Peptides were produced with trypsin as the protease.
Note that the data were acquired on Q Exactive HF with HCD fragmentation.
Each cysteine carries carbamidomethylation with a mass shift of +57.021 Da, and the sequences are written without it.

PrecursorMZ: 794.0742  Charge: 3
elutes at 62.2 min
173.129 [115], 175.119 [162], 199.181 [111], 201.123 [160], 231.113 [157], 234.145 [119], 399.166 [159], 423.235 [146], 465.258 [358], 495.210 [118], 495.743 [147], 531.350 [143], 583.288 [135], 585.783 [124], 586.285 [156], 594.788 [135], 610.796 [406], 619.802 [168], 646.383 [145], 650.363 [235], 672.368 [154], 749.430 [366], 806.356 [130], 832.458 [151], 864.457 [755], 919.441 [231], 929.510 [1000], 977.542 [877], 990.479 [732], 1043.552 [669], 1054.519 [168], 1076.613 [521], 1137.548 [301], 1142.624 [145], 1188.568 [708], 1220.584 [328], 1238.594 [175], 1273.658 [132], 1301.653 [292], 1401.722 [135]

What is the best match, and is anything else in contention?
WGNHPVDLAFTVNPWDLALSK
Certainty: confident

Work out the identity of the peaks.
201.123 is y(4)-NH3²⁺ | 234.145 is y(2) | 399.166 is internal PWD | 465.258 is y(8)²⁺ | 495.210 is b(4) | 495.743 is b(9)²⁺ | 531.350 is y(5) | 583.288 is internal PWDLA | 610.796 is b(11)-H2O²⁺ | 619.802 is b(11)²⁺ | 646.383 is y(6) | 806.356 is b(7) | 832.458 is y(7) | 919.441 is b(8) | 929.510 is y(8) | 990.479 is b(9) | 1043.552 is y(9) | 1137.548 is b(10) | 1142.624 is y(10) | 1220.584 is b(11)-H2O | 1238.594 is b(11)

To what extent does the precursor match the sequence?
Theoretical m/z 794.0743; mass error -0.2 ppm.

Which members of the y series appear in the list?
y2, y5, y6, y7, y8, y9 and y10.

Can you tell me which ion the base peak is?
m/z 929.510 represents y(8), namely the last 8 residues (PWDLALSK), charge 1+.